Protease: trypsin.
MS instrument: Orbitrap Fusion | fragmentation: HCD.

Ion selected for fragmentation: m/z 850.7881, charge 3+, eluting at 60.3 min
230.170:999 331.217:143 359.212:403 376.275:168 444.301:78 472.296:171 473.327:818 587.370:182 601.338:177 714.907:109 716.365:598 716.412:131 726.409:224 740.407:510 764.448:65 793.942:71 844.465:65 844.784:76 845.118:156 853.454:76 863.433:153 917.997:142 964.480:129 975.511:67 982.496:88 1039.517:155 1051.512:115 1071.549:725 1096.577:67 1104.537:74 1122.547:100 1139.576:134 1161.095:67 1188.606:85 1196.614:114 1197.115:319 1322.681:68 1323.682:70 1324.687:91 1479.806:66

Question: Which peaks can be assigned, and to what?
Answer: {"y1": 376.275, "y2": 473.327, "y3": 587.370, "y4": 716.412, "y7": 1071.549, "y8++": 714.907, "y10++": 793.942, "y11++": 844.465, "y12++": 917.997, "y13++": 975.511, "y15++": 1096.577, "b1": 359.212, "b2": 472.296, "b3": 601.338, "b4": 716.365, "b5": 863.433, "b6": 964.480, "b7": 1051.512, "b8": 1122.547, "b9": 1479.806, "b9++": 740.407, "b11++": 853.454, "b13++": 982.496, "b14++": 1039.517, "b8-H2O": 1104.537, "a1": 331.217, "a2": 444.301, "prec-H2O+++": 844.784, "prec-NH3+++": 845.118, "tag ion": 230.170}

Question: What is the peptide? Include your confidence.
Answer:
* (tmt)-EIEDFTSAK(tmt)PEEENPK(tmt) - 99%

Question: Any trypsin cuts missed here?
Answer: Zero.